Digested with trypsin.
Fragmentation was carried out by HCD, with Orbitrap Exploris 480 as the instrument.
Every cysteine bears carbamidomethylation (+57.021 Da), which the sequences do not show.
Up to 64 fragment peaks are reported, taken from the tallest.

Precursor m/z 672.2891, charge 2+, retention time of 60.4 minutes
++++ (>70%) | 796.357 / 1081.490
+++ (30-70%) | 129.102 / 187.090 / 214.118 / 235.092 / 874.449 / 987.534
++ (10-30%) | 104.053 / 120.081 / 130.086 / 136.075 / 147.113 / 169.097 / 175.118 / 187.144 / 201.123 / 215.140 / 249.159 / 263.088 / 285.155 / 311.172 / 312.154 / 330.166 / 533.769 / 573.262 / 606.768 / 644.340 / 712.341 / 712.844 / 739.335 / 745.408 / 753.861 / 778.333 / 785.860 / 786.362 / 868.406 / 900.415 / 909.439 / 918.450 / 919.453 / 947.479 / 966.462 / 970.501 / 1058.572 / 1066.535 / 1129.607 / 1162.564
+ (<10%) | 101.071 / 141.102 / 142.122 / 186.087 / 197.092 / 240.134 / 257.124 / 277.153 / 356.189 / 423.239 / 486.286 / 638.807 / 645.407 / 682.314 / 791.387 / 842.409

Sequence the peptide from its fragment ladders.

Precursor m/z 672.2891 at 2+ works out to 1342.564 Da neutral mass.

y ladder, read from the C-terminal end, beginning with water plus a proton (19.018):
y1 175.118: +156.100 = R
y3 423.239: +248.121 = a gap that fits F + T (order open)
y(n) 682.314: +259.075 = a gap that this step does not resolve
y(n) 739.335: +57.021 = G
y(n) 796.357: +57.022 = G
y(n) 909.439: +113.082 = L/I
y(n) 966.462: +57.023 = G
y(n) 1081.490: +115.028 = possibly D
What is left from the last y ion to MH+: 262.08 = a gap that fits D + F, or D + M(+15.99), or M + M (order open)

Partial sequence: {262.08}{115.028}GLGG{259.075}{248.121}R. I and L are not distinguished.

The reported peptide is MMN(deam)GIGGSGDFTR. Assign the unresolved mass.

262.08: MM, 262.081 by calculation
115.028: N(deam), 115.027 by calculation
259.075: SGD, 259.080 by calculation
248.121: FT, 248.116 by calculation
The whole peptide comes to 1342.565 Da, against 1342.564 measured.

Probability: 0.99
Ion assignments:
  175.118 y1 +R
  423.239 y3 +FT
  682.314 y6 +SGD
  739.335 y7 +G
  796.357 y8 +G
  909.439 y9 +I
  966.462 y10 +G
  1081.490 y11 +N(deam)
  606.768 y12++ +M
  263.088 b2 +MM
  235.092 a2
  285.155 internal GIGG
  104.053 imm M
  120.081 imm F